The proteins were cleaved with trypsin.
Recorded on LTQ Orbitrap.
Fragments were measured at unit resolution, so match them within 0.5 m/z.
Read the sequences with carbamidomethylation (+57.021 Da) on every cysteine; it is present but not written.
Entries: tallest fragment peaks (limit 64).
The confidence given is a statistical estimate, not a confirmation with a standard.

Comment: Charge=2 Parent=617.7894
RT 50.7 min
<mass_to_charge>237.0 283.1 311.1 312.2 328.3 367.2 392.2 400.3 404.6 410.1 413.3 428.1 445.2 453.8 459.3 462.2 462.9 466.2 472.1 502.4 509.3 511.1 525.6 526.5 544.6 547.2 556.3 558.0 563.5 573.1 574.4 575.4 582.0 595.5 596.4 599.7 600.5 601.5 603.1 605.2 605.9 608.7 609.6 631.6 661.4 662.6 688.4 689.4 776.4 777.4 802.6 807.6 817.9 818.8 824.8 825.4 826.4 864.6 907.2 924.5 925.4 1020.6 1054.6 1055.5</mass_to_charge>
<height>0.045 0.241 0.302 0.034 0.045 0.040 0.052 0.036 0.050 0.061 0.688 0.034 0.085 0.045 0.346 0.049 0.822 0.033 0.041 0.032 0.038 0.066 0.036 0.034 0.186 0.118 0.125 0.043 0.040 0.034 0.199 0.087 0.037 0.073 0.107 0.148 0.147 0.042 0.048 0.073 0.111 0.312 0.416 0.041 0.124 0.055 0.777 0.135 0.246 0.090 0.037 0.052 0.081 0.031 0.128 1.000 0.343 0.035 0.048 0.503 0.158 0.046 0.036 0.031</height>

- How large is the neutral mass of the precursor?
  Neutral mass = 2 × (m/z − 1.00728) = 1233.564 Da.

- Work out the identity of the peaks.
  825.4	y6
462.9	y7++
688.4	y5
413.3	y6++
924.5	y7
459.3	y3
826.4	y6 13C
608.7	prec-H2O++
311.1	b2
776.4	b6
283.1	a2
574.4	y4
544.6	y8++
925.4	y7 13C
689.4	y5 13C
556.3	y4-H2O
661.4	b5
547.2	b4
777.4	b6 13C
575.4	y4 13C
662.6	b5 13C
392.2	b3-H2O
328.3	y2
1054.6	b8

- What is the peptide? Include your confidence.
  {"FYVHNDMFR(+6.02)": "99%"}

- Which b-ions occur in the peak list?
  b2, b4, b5, b6 and b8.

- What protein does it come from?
  Ras GTPase-activating protein-binding protein 2 (G3bp2, P97379), residues 124 to 132.